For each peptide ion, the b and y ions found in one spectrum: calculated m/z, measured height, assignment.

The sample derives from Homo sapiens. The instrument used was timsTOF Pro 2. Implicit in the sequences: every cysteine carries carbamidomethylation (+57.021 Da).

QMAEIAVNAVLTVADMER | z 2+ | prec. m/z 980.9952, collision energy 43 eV
260.106 23 b2+
304.162 23 y2+
331.143 27 b3+
435.202 26 y3+
460.186 91 b4+
550.229 33 y4+
573.270 100 b5+
621.266 94 y5+
644.307 66 b6+
720.334 33 y6+
743.376 58 b7+
821.382 41 y7+
857.419 5 b8+
928.456 11 b9+
934.466 29 y8+
1027.524 32 b10+
1033.535 42 y9+
1104.572 99 y10+
1140.608 6 b11+
1218.615 65 y11+
1241.656 10 b12+
1317.683 58 y12+
1340.724 10 b13+
1388.720 43 y13+
1411.761 5 b14+
1501.804 11 y14+
1630.847 14 y15+

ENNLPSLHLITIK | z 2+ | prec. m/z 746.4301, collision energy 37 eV
244.093 100 b2+
260.197 24 y2+
358.136 74 b3+
361.245 7 y3+
471.220 45 b4+
474.329 32 y4+
587.413 30 y5+
724.472 51 y6+
837.556 22 y7+
905.448 45 b8+
924.588 21 y8+
1018.532 36 b9+
1021.640 68 y9+
1131.616 6 b10+
1134.724 7 y10+
1232.663 6 b11+
1248.767 7 y11+

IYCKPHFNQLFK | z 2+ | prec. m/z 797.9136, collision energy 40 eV
277.155 100 b2+
565.280 54 b4+
796.435 42 y6+
1030.547 32 y8+
1318.672 16 y10+

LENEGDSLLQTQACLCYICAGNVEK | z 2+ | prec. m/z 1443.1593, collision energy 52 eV
489.267 94 y4+
546.288 23 y5+
617.325 95 y6+
658.268 90 b6+
777.356 92 y7+
858.384 39 b8+
971.468 23 b9+
1053.503 45 y9+
1099.527 100 b10+
1213.534 18 y10+
1328.633 42 b12+
1399.670 16 b13+
1557.686 50 y13+
1672.785 16 b15+